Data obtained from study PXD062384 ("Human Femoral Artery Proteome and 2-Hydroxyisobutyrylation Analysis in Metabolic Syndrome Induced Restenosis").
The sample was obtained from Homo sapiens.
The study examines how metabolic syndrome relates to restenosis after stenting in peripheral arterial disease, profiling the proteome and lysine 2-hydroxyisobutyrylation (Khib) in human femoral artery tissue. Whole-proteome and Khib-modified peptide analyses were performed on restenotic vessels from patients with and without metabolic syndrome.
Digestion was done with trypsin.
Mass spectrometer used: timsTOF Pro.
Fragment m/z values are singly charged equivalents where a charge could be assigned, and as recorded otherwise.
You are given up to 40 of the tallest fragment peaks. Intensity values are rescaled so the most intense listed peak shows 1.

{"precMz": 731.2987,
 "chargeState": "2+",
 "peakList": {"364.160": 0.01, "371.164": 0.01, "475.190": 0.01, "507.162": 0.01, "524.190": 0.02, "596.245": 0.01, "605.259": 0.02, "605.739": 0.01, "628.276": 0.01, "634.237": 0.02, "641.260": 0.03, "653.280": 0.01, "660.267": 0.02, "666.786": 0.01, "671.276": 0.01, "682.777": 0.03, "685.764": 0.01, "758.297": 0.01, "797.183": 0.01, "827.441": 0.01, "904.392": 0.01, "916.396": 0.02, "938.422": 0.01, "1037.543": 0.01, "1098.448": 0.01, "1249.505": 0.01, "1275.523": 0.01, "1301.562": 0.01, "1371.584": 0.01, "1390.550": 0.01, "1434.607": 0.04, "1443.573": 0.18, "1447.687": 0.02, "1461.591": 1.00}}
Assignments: 524.190 is b4; 605.739 is y10-NH3++; 938.422 is y8; 1098.448 is y9; 1390.550 is y11; 1461.591 is parent
Possible peptides: {"AYEC(+57.02)P(+15.99)QC(+57.02)GSAFR": "35%"}
Neutral mass: 1460.583 Da